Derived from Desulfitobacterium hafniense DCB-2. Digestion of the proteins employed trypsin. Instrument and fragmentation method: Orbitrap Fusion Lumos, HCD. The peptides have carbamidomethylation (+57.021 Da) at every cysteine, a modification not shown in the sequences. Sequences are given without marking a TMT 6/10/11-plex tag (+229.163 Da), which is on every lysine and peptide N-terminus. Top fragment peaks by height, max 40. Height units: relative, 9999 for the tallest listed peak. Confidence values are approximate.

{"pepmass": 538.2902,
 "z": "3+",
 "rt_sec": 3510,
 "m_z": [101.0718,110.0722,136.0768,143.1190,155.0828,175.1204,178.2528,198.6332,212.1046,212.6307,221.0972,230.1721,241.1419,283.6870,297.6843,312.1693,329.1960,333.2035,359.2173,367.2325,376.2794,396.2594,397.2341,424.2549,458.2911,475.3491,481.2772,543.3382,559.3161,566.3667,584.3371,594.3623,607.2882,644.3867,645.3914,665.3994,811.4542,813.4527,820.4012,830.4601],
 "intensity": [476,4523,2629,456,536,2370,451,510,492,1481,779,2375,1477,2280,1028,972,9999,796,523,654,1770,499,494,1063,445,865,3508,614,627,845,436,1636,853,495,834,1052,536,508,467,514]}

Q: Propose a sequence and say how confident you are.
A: GHGIAQNVYN(+0.98)PGR
Posterior probability: 0.98

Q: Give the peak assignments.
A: [(329.1960, "y3"), (110.0722, "imm H"), (481.2772, "b3"), (136.0768, "imm Y"), (230.1721, "tag ion"), (175.1204, "y1"), (594.3623, "b4"), (212.6307, "b2++"), (241.1419, "b3++"), (424.2549, "b2"), (665.3994, "b5"), (297.6843, "b4++"), (312.1693, "y3-NH3"), (607.2882, "y5"), (566.3667, "a4"), (333.2035, "b5++"), (155.0828, "internal-PG"), (396.2594, "a2"), (397.2341, "b6++"), (101.0718, "imm Q"), (820.4012, "y7")]